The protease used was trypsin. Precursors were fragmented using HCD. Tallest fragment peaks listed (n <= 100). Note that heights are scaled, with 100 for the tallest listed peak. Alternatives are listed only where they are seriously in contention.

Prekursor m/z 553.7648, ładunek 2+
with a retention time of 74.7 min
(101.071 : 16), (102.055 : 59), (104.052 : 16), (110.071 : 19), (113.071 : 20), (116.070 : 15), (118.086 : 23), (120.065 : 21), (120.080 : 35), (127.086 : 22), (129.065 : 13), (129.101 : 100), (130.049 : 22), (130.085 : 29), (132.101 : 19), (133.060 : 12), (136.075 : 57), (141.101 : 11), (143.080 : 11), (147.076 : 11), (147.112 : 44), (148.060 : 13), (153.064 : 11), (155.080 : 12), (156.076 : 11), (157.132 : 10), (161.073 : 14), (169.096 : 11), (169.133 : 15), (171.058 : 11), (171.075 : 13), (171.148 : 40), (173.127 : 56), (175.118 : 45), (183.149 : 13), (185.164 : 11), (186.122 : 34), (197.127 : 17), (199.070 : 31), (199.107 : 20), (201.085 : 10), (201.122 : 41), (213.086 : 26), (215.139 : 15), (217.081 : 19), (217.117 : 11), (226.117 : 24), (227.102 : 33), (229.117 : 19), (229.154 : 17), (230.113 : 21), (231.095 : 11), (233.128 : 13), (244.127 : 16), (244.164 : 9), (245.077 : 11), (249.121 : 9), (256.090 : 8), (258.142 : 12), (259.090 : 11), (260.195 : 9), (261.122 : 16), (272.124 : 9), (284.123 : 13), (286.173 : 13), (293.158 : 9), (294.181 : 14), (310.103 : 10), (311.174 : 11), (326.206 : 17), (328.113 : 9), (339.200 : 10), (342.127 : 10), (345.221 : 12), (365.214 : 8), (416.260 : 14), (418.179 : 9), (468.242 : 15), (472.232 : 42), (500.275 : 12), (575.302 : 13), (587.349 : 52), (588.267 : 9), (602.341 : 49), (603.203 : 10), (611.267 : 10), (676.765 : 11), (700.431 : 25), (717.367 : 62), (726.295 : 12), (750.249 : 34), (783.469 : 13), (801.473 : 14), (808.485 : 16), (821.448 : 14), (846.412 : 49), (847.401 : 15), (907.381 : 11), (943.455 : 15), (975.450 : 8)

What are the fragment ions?
102.055 -> imm E, 136.075 -> imm Y, 175.118 -> y(1), 233.128 -> a(2), 261.122 -> b(2), 293.158 -> y(5)-NH3++, 345.221 -> y(3), 416.260 -> y(4), 472.232 -> y(8)++, 602.341 -> y(5), 717.367 -> y(6), 846.412 -> y(7), 943.455 -> y(8)

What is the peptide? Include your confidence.
YPEN[Deamidated]WAGLR
Certainty: 99%
Next best: none

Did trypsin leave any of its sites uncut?
No missed cleavages.

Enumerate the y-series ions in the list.
y1, y3, y4, y5, y6, y7 and y8.

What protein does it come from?
Fructose-bisphosphate aldolase (fba_4, A0ABZ0U9V9), residues 214 to 222.